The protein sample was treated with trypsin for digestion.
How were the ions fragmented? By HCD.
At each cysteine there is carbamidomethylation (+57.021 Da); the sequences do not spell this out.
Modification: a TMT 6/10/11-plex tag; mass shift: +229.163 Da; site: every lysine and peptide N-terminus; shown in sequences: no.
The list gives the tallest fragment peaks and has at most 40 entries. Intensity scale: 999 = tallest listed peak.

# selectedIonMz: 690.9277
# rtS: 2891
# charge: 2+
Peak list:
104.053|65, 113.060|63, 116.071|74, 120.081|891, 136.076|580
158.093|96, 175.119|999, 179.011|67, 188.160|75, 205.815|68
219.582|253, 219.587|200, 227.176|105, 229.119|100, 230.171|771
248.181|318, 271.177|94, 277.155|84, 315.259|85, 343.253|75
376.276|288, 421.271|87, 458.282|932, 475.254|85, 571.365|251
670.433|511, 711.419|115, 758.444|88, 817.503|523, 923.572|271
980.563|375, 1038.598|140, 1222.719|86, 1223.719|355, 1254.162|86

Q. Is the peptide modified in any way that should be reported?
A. No, nothing to report.

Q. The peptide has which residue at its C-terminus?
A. Residue: arginine (R).

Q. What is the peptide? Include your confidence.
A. {"LDIVFYLLR": "99%"}

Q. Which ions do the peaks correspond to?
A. [(175.119, "y1"), (458.282, "b2"), (120.081, "imm. F"), (230.171, "tag ion"), (136.076, "imm. Y"), (817.503, "b5"), (670.433, "b4"), (980.563, "b6"), (923.572, "y7"), (571.365, "b3"), (1038.598, "y8"), (711.419, "y5"), (227.176, "int. LL"), (229.119, "int. DI"), (158.093, "y1-NH3"), (271.177, "y2-NH3"), (475.254, "int. DIVF"), (315.259, "a1"), (277.155, "int. YL"), (343.253, "b1")]

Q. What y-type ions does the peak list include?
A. y1, y5, y7 and y8.

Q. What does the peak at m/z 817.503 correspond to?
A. Identity of m/z 817.503: b5 - the first 5 residues (LDIVF), charge 1+.